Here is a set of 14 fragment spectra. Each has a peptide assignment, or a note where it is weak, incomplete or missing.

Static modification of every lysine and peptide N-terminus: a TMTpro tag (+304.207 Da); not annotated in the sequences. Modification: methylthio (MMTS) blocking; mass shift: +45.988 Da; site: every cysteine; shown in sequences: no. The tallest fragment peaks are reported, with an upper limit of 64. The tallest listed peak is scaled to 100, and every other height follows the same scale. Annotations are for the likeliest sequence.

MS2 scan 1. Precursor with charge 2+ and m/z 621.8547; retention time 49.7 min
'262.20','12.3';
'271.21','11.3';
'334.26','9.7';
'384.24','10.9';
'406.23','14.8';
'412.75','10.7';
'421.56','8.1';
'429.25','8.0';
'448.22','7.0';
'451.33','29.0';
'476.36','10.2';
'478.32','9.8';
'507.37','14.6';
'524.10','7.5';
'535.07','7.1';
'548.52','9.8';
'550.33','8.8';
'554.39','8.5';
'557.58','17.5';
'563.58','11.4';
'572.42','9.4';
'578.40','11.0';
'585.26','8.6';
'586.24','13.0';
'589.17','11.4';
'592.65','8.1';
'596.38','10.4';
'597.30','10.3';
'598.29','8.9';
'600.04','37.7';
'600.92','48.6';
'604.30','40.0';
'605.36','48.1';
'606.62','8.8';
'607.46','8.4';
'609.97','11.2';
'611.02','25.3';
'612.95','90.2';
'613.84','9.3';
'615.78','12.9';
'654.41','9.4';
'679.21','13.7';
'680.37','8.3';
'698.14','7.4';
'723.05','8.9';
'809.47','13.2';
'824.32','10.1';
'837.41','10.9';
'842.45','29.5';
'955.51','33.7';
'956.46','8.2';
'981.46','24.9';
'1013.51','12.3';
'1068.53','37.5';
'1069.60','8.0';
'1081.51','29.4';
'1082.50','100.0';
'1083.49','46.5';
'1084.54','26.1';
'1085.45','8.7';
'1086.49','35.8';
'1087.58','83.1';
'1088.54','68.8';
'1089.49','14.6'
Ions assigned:
271.21,y(2)-17
384.24,y(3)-17
406.23,b(1)
507.37,b(2)
604.30,b(3)-18
612.95,precursor-18(2+)
679.21,b(4)
824.32,b(5)-18
837.41,y(7)
842.45,b(5)
955.51,b(6)
956.46,b(6) isotope
1068.53,b(7)
1069.60,b(7) isotope
Shortlist:
* TTDGYLLR (highly likely)
Mass error: +0.6 ppm | Bond coverage: 6 of 7 | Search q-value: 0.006 | From protein: Small ribosomal subunit protein eS1 (RPS3A, P61247)

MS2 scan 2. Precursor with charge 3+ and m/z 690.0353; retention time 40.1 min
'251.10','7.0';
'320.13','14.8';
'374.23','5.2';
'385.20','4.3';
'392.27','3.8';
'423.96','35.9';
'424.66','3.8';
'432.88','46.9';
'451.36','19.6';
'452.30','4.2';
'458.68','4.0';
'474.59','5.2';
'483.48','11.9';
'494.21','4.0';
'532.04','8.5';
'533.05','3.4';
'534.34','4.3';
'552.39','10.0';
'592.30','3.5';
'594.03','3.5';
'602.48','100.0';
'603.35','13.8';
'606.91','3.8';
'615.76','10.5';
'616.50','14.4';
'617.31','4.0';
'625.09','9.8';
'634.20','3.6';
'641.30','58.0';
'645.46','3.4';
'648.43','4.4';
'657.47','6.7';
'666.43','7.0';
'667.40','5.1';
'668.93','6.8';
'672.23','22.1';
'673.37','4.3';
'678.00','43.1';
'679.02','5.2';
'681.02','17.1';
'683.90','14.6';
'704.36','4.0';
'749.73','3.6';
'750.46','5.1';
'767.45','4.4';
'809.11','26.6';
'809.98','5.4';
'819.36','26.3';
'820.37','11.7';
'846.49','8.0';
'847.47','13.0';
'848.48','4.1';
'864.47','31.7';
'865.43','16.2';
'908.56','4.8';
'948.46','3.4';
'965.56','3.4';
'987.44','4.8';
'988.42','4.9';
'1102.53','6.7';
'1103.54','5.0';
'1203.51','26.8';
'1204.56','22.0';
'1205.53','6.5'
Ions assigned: no assignments
Shortlist: no reliable match

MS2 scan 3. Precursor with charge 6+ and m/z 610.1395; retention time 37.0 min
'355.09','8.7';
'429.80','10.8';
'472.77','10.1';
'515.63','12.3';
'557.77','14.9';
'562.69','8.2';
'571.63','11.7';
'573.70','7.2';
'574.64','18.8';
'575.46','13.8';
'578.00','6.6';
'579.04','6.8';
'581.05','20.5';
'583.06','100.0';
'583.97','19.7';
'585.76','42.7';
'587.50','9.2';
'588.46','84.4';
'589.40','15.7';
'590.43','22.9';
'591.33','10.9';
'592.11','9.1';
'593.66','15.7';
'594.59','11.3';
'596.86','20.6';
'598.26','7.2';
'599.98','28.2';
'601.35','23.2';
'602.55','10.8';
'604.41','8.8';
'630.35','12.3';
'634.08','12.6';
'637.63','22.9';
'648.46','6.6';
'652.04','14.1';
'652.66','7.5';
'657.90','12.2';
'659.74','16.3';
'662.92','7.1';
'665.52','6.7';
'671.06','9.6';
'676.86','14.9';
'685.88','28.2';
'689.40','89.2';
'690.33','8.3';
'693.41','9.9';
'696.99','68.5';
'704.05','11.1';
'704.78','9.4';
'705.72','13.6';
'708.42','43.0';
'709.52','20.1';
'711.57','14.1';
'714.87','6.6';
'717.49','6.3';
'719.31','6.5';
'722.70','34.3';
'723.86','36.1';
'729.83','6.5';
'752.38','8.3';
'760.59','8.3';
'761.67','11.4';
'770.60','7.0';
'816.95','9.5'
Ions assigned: no assignments
Shortlist: none found

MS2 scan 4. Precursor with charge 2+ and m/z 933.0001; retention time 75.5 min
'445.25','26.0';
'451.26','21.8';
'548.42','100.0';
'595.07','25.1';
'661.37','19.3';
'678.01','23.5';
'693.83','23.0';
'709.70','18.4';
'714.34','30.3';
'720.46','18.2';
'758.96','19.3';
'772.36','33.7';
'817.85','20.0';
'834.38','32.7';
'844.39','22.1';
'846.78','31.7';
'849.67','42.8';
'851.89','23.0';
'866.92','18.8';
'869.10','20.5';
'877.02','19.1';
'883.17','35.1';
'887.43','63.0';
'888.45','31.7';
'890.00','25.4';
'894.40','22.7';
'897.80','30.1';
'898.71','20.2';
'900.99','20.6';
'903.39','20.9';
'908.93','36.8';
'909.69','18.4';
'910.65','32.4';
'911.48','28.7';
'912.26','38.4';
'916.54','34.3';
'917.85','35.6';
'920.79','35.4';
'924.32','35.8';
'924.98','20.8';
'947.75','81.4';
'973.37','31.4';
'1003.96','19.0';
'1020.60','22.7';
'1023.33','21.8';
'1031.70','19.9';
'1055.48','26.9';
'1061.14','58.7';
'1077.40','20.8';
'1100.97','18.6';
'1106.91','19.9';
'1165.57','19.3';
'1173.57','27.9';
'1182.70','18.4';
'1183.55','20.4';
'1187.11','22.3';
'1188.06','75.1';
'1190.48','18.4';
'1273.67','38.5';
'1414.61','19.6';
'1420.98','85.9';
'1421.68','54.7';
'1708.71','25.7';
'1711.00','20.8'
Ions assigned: no assignments
Shortlist: no reliable match

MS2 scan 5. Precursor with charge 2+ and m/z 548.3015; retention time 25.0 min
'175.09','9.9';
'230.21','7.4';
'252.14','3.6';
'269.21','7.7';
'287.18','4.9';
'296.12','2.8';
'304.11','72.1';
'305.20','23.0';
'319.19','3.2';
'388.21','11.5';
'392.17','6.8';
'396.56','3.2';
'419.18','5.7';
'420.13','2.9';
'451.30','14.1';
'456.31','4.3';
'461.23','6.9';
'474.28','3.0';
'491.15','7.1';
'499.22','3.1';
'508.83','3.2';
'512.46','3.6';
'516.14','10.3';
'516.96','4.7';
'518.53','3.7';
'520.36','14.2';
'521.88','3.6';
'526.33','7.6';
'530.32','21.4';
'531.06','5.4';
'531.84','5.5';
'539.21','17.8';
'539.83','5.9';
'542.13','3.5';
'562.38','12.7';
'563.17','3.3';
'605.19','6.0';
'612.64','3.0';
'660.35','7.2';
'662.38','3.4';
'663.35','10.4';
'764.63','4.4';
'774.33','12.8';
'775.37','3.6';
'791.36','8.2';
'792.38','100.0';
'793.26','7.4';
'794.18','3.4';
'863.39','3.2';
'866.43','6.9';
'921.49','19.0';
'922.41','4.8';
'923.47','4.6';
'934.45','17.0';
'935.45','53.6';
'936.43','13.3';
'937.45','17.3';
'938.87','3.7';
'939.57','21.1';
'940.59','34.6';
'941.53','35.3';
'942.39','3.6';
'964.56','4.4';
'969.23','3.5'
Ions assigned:
175.09,y(1)
287.18,y(2)-17
304.11,y(2)
392.17,b(1)
516.14,y(4)-18
516.96,y(4)-18 isotope
539.21,precursor-18(2+)
562.38,b(3)
605.19,y(5)
663.35,b(4)
774.33,b(5)-18
775.37,b(5)-18 isotope
792.38,b(5)
793.26,b(5) isotope
921.49,b(6)
922.41,b(6) isotope
Shortlist:
* SVATEER (highly likely)
Mass error: -0.7 ppm | Bond coverage: 6 of 6 | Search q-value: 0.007 | From protein: BAG family molecular chaperone regulator 3 (BAG3, O95817)

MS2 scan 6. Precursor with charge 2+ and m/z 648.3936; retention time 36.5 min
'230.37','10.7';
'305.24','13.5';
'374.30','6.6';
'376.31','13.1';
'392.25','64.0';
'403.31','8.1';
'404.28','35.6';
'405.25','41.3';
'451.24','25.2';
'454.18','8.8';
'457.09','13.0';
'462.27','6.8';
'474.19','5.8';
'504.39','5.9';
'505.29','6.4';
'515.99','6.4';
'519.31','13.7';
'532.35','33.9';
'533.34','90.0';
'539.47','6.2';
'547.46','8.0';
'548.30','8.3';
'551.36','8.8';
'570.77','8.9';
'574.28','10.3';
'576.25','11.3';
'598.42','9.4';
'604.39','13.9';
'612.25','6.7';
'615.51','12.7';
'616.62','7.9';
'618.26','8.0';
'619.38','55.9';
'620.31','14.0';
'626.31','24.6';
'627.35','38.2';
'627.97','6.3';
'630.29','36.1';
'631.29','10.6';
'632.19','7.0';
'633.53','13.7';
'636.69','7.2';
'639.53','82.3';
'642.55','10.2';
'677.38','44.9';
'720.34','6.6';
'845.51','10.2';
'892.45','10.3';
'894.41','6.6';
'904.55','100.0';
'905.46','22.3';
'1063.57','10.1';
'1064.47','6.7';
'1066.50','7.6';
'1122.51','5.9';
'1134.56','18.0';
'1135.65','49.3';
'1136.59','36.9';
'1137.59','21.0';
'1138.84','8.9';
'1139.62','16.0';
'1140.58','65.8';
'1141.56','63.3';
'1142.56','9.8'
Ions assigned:
392.25,b(1)
404.28,y(5)(2+)
451.24,y(1)
504.39,y(2)-18
505.29,y(2)-17
548.30,a(3)
576.25,b(3)
619.38,y(3)
620.31,y(3) isotope
639.53,precursor-18(2+)
677.38,b(4)
720.34,y(4)
845.51,b(6)
904.55,y(6)
905.46,y(6) isotope
Shortlist:
* SPSTPAK (more likely than not)

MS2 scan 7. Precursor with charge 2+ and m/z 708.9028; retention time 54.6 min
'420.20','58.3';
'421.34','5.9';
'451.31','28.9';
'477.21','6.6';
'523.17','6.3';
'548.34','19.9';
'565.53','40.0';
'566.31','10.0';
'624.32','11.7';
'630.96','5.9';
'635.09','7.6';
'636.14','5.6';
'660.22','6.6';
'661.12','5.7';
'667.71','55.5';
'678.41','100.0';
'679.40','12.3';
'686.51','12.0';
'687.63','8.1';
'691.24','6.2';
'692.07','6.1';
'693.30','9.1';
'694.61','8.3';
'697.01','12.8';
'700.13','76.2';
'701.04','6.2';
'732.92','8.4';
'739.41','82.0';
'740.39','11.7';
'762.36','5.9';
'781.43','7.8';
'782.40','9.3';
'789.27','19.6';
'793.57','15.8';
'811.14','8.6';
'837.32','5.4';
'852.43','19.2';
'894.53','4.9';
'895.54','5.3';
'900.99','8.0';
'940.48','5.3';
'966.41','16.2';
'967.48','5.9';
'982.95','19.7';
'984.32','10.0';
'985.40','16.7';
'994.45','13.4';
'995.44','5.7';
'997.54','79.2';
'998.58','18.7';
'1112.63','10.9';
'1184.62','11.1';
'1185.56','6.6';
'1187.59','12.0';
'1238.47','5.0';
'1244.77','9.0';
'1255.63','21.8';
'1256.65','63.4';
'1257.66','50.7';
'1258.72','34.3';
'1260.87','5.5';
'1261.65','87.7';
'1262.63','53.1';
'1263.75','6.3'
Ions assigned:
420.20,b(1)
421.34,b(1) isotope
451.31,y(1)
477.21,b(2)
548.34,y(2)-17
565.53,y(2)
624.32,b(3)
678.41,y(3)
679.40,y(3) isotope
700.13,precursor-18(2+)
739.41,b(4)
740.39,b(4) isotope
793.57,y(4)
852.43,b(5)
940.48,y(5)
966.41,b(6)
967.48,b(6) isotope
997.54,y(6)
998.58,y(6) isotope
Shortlist:
* DGFDLNK (highly likely)
Mass error: +0.3 ppm | Bond coverage: 6 of 6 | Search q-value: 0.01 | From protein: Interleukin-13 receptor subunit alpha-2 (IL13RA2, Q14627)

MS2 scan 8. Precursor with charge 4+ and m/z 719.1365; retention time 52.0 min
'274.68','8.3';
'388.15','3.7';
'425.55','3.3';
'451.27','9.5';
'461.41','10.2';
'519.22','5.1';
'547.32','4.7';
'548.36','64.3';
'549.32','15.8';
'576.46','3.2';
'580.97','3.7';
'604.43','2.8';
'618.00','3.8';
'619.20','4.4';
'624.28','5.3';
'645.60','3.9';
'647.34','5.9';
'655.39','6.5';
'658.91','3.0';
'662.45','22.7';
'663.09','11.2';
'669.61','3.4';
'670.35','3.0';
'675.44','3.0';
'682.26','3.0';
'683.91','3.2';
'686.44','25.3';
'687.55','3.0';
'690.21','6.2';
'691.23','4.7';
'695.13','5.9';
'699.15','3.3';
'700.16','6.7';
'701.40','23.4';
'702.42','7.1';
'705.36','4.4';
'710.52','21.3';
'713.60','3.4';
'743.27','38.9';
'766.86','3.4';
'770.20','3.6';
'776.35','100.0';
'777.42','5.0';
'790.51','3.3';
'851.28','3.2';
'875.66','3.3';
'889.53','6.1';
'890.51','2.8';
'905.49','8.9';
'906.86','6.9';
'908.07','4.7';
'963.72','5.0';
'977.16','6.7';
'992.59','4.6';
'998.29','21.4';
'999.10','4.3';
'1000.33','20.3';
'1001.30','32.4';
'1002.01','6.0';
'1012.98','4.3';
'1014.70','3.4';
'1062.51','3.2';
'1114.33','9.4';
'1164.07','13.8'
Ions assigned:
274.68,b(2)(2+) or y(2)(2+)
451.27,y(1)
461.41,b(5)(2+) or b(1)
548.36,y(2) or b(2)
647.34,y(3)
662.45,b(11)(3+)
743.27,b(13)(3+)
889.53,y(5)
890.51,y(5) isotope
977.16,y(11)(2+)
1114.33,b(13)(2+)
1164.07,y(14)(2+) or b(14)(2+)
Shortlist:
* RSEEDEEKEEDIEVPK (highly likely)
Mass error: +1.6 ppm | Bond coverage: 4 of 15 | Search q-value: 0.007 | From protein: Endoribonuclease Dicer (DICER1, Q9UPY3)

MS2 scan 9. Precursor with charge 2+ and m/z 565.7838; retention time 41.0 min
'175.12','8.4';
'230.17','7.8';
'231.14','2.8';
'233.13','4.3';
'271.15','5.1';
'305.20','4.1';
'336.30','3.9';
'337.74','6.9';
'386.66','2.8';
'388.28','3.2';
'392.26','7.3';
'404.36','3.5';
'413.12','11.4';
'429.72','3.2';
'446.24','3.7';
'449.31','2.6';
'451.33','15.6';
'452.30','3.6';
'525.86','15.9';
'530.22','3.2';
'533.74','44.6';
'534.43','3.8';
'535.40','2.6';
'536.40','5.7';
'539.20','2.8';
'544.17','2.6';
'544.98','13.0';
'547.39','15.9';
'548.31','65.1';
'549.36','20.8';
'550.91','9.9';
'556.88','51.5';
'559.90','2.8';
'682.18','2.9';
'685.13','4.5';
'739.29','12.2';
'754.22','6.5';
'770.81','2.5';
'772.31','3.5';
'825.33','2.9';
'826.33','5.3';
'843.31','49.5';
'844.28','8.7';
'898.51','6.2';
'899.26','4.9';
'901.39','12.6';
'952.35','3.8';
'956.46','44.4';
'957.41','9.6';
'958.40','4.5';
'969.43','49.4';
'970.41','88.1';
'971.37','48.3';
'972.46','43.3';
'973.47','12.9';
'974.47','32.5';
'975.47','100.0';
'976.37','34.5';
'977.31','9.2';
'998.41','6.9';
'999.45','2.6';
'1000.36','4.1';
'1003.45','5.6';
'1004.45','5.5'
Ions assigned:
175.12,y(1)
271.15,y(2)-17
392.26,b(1)
446.24,y(4)
449.31,b(2)
536.40,b(3)
556.88,precursor-18(2+)
682.18,y(6)
685.13,b(4)
739.29,y(7)
754.22,b(5)-18
772.31,b(5)
825.33,b(6)-18
843.31,b(6)
844.28,b(6) isotope
956.46,b(7)
957.41,b(7) isotope
Shortlist:
* SGSCSAIR (highly likely)
Mass error: -1.2 ppm | Bond coverage: 7 of 7 | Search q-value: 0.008 | From protein: Ribosomal L1 domain-containing protein 1 (RSL1D1, O76021)

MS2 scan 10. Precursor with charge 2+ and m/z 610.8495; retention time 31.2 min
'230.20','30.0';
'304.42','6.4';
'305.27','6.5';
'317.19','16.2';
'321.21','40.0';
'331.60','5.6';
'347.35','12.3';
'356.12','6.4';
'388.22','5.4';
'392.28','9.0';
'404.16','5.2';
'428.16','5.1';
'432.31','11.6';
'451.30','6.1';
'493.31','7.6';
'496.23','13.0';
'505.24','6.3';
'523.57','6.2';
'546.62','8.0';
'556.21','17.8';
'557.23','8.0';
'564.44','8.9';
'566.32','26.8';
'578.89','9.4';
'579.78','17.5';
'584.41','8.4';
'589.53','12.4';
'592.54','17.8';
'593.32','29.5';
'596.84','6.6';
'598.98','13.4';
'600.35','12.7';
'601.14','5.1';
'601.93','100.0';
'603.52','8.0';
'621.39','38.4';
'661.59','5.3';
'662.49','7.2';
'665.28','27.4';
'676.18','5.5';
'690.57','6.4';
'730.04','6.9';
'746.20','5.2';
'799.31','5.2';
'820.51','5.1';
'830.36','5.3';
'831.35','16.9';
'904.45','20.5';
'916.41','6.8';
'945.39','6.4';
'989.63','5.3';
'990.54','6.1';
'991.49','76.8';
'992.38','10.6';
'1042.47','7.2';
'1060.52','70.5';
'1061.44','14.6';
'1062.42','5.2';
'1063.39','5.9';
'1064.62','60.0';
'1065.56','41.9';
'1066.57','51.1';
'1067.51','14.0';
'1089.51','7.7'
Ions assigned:
392.28,b(1)
493.31,b(2)
593.32,a(3)
600.35,y(5)
601.93,precursor-18(2+)
603.52,b(3)-18
621.39,b(3)
831.35,b(5)
945.39,b(6)
Shortlist:
* STQPLNTR (about even)

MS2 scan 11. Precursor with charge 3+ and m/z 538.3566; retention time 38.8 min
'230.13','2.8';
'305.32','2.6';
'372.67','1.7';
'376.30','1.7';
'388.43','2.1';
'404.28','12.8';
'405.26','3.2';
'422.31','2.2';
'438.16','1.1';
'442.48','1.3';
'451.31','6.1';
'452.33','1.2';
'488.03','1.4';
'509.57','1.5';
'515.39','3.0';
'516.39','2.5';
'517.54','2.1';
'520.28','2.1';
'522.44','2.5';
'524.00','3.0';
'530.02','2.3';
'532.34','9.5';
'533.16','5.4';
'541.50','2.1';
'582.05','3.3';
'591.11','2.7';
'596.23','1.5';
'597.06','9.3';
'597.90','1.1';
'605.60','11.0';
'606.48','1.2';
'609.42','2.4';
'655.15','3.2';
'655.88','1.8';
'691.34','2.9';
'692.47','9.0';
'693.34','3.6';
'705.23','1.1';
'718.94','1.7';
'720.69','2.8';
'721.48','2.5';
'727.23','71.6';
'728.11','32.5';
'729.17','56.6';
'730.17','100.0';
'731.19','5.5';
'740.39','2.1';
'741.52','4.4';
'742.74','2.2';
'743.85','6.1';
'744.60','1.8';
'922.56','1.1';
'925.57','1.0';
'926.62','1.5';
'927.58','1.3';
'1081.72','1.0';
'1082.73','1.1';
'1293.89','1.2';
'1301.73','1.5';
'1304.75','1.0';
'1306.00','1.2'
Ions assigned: no assignments
Shortlist: no reliable match

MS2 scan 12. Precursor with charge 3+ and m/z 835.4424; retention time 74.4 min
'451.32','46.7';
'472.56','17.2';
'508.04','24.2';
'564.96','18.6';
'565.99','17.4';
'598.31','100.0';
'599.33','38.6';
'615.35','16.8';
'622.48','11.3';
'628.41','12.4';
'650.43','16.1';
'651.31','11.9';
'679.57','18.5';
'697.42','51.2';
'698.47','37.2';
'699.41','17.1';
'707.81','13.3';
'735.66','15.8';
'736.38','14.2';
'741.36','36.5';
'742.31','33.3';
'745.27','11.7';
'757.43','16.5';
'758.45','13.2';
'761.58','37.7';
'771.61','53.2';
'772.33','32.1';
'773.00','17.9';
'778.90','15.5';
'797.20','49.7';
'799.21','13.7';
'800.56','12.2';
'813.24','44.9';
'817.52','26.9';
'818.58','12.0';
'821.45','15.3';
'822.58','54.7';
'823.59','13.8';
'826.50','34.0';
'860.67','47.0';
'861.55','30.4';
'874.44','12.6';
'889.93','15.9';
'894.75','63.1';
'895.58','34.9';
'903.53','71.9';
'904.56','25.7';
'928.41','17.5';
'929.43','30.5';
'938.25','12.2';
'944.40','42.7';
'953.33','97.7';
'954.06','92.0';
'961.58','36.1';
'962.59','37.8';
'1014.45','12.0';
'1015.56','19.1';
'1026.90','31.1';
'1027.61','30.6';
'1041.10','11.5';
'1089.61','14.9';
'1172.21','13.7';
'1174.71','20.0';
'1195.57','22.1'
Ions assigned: no assignments
Shortlist: none found

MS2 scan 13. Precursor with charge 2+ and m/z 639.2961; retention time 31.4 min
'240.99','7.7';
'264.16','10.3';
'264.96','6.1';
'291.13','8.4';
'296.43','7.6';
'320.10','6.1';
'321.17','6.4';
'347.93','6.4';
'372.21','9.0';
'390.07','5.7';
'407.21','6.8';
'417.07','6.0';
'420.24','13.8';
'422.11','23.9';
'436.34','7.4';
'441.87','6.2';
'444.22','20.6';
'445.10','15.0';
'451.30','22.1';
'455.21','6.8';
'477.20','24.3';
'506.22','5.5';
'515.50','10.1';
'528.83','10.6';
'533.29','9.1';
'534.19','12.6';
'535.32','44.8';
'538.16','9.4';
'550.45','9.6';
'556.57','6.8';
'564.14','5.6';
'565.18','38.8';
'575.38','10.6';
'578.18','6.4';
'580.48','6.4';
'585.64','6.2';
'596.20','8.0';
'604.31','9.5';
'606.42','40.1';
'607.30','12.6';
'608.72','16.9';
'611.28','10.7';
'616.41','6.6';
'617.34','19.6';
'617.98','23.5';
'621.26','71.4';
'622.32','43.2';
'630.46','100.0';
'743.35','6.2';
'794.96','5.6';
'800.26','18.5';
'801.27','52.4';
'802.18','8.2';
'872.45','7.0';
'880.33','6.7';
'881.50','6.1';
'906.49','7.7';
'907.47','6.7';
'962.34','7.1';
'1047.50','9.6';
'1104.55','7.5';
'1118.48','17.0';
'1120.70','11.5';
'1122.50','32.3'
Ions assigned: no assignments
Shortlist: no confident match

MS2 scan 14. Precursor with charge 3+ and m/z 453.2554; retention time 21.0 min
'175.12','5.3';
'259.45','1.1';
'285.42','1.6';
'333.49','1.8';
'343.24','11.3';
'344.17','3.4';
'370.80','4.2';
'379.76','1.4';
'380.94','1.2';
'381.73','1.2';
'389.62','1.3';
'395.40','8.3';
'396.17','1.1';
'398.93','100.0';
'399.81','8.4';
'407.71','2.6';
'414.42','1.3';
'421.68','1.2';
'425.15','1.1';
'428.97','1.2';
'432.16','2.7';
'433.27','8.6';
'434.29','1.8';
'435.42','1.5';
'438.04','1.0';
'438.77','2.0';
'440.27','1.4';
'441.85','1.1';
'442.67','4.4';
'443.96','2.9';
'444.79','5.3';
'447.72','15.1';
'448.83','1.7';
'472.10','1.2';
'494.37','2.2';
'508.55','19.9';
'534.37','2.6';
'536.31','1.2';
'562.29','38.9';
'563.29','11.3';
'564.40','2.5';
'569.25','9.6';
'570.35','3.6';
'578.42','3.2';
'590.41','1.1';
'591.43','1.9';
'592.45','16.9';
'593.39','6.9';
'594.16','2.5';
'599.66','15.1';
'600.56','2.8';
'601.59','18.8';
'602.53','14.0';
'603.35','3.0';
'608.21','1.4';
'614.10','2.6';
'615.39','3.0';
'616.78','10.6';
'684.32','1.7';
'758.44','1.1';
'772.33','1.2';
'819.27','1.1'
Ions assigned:
175.12,y(1)
343.24,y(3)
395.40,b(4)(2+)
398.93,y(7)(2+)
433.27,b(1)
434.29,b(1) isotope
443.96,b(5)(2+)
508.55,b(6)(2+)
534.37,a(2)
562.29,b(2)
563.29,b(2) isotope
569.25,y(5)
570.35,y(5) isotope
592.45,b(8)(2+)
615.39,b(3)-18
Shortlist:
* QEARPEPAR (more likely than not)

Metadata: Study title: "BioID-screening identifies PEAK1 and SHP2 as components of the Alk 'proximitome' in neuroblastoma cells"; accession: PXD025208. Organism: Homo sapiens. Sample conditions: strain: neuroblastoma cell line expressing inducible ALK-BirA*; material: cells; extract: streptavidin pull-down of biotinylated proteins. The sample was digested using trypsin. Note that the data were acquired on Orbitrap Fusion Lumos with CID fragmentation. Fragment masses are of low resolution, good to about 0.5 m/z.